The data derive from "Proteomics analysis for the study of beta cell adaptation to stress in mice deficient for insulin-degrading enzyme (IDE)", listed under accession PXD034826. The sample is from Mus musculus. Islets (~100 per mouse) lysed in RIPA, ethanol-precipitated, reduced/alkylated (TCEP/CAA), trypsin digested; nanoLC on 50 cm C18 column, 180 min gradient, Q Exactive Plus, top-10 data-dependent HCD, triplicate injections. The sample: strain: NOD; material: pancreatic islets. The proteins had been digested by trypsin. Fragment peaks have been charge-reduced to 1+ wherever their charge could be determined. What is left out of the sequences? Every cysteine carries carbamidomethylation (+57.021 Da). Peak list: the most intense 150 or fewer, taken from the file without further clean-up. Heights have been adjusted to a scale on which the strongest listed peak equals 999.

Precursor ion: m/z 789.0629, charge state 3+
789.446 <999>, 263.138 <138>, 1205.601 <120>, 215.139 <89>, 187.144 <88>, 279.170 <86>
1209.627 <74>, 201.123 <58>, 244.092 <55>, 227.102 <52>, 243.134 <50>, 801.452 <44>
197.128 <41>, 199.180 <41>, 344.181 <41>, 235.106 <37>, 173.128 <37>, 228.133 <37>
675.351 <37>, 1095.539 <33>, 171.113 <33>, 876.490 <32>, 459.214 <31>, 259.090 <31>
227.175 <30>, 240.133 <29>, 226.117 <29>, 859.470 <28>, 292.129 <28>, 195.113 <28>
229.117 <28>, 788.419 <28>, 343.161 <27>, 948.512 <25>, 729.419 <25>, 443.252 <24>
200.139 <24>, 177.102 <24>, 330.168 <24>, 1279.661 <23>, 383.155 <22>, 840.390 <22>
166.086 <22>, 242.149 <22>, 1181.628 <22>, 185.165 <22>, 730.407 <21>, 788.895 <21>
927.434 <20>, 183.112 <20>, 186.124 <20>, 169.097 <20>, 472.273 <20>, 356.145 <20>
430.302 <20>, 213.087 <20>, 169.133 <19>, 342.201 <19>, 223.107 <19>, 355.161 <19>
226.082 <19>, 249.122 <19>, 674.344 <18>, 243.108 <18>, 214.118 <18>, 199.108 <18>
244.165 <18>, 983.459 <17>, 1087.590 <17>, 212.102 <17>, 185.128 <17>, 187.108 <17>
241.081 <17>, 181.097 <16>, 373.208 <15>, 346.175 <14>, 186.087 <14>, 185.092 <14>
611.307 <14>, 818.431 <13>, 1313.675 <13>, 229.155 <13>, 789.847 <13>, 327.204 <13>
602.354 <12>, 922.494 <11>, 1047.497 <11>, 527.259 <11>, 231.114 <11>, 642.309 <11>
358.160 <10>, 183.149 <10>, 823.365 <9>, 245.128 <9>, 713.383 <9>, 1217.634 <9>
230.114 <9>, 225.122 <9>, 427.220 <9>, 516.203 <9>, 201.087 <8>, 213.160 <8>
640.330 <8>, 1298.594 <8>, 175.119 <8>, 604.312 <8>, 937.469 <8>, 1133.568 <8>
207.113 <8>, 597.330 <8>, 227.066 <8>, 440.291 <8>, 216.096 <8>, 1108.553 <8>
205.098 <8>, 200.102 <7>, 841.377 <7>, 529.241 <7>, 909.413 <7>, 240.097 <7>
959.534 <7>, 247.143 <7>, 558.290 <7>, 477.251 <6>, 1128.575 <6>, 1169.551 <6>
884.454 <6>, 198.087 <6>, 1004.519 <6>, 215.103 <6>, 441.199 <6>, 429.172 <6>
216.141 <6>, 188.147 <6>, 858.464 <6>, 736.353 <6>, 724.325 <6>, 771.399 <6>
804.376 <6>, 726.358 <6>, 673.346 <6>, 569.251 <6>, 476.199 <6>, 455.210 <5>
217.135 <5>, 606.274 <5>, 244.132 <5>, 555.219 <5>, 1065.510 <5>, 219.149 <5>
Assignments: y3^2+ (187.144), b2-H2O (197.128), b2 (215.139), b2 13C (216.141), int. LEV (342.201), int. VQD (343.161), b3 (344.181), y4 (430.302), b4 (443.252), int. PCFA (476.199), y6 (602.354), y7-NH3 (713.383), y7 (730.407), y8 (801.452), b7 (818.431), y9 (948.512), y10 (1108.553), y11 (1205.601)
Leading candidate: TLEVLDFVQDPCFAQGDGLIK (0.99)
Modified residues: only the fixed ones | Formula: C106H165N25O34S | Calculated monoisotopic mass: 2364.1671 Da | Mass error: -0.1 ppm | Matched intensity: 15% | Bonds covered: 12 of 20 | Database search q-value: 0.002 | From protein: 26S proteasome non-ATPase regulatory subunit 13 (Psmd13, Q9WVJ2) | Position in protein: 38-58 | Protein's organism: Mus musculus | Observed mass: 2364.167 Da